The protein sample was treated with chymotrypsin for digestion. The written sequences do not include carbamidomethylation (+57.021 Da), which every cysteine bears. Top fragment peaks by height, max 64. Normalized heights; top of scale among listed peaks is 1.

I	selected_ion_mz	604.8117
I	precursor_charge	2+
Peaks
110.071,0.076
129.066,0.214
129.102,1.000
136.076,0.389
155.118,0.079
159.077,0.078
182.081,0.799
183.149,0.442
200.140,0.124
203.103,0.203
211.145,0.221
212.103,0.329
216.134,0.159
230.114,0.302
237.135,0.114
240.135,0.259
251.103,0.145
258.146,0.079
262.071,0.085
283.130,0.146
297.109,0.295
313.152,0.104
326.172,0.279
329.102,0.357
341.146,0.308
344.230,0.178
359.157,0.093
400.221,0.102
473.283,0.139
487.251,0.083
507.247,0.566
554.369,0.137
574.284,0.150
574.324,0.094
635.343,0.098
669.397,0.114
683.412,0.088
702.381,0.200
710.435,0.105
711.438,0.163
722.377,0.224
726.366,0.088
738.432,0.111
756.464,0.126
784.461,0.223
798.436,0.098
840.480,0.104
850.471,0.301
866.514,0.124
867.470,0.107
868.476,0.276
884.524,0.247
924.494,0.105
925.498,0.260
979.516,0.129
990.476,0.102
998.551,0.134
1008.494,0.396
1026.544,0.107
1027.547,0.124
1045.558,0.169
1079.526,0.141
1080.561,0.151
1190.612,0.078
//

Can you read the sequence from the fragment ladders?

The precursor ion at m/z 604.8117 carries charge 2+, so its neutral mass is 1207.609 Da.

y ladder as read from the C-terminus, with water plus a proton (19.018) as the base:
y1 182.081: +163.063 = Y
y2 297.109: +115.028 = D
y4 507.247: +210.138 = perhaps L/I + P (order unknown)
y5 635.343: +128.096 = K
y6 722.377: +87.034 = S
y7 850.471: +128.094 = K
y8 979.516: +129.045 = E
y9 1080.561: +101.045 = T
Mass difference, last y ion to MH+: 128.06 = perhaps Q, or A + G (order unknown)

Reading from the N-terminal end, the b series starts at a proton (1.007):
b ion 129.066: +128.059 = perhaps Q, or A + G (order unknown)
b ion 230.114: +101.048 = T
b ion 359.157: +129.043 = E
b ion 487.251: +128.094 = K
b ion 574.284: +87.033 = S
b ion 702.381: +128.097 = K
b ion 1027.547: +325.166 = a gap that this step does not resolve
End of the b ladder to MH+ - H2O: 163.06 = Y

From these steps alone: {128.059}TEKSK{210.138}DY.

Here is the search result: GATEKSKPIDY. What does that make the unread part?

GA weighs 128.059, for the gap of 128.059.
PI weighs 210.137, for the gap of 210.138.
The peptide's calculated mass is 1207.608 Da.

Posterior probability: 0.99
Identified fragments:
- y1, 182.081
- y2, 297.109
- y4, 507.247
- y5, 635.343
- y6, 722.377
- y7, 850.471
- y8, 979.516
- y9, 1080.561
- b2, 129.066
- b3, 230.114
- b4, 359.157
- b5, 487.251
- b6, 574.284
- b7, 702.381
- b8(2+), 400.221
- b10, 1027.547
- b3-H2O, 212.103
- b4-H2O, 341.146
- int PID, 326.172
- int KSK, 344.230
- immonium Y, 136.076